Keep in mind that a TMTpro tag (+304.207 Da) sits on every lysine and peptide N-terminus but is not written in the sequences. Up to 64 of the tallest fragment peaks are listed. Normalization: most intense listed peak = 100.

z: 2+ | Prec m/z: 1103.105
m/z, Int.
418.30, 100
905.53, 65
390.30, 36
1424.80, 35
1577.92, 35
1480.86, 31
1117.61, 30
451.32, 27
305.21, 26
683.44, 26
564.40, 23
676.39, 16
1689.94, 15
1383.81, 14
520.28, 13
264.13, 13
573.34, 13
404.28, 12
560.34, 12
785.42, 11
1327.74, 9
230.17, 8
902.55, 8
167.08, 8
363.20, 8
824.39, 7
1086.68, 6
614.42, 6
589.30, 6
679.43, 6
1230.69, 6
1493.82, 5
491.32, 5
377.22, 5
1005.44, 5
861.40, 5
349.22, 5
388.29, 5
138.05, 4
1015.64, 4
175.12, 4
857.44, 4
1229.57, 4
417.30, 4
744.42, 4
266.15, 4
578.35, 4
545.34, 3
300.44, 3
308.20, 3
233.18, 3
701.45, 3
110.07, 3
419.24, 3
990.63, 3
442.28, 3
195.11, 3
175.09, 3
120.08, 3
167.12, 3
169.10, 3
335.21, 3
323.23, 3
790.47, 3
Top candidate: IPVS[Phospho]PPLPDPEDLK
Estimated confidence: 99%
Mods: phosphorylation on S4; Chemical formula: C86[13C]14H164N17[15N]4O31P; Monoisotopic mass: 2204.1991 Da; Matched intensity: 59%; Bonds covered: 10 of 13; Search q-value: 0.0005; Order not shown by the fragments: P2-V3, P8-D9, P10-E11
Peak assignments: 451.32 y1, 564.40 y2, 679.43 y3, 905.53 y5, 1117.61 y7, 1230.69 y8, 1327.74 y9, 1424.80 y10, 418.30 b1, 614.42 b3, 790.47 y4-H2O, 1493.82 y11-H3PO4, 1689.94 y13-H3PO4, 683.44 b4-H3PO4, 990.63 b7-H3PO4, 390.30 a1, 167.12 int PP-CO, 195.11 int PP, 308.20 int PPL, 520.28 int PPLPD, 305.21 intact tag

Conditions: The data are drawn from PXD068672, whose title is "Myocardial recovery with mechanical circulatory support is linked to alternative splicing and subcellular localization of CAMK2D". Material from Homo sapiens was analysed. The study looks for molecular signatures of myocardial recovery after left ventricular assist device (LVAD) support in heart failure. Paired pre- and post-LVAD left ventricular samples from responders and non-responders, plus non-failing control hearts, were profiled by TMTpro quantitative proteomics and phosphoproteomics. Sample details: material: left ventricular myocardium. The protein sample was treated with trypsin for digestion. What were the spectra measured on? Q Exactive HF-X. These are deconvoluted peaks, so an ion of higher charge, the precursor included, can appear at its 1+ m/z.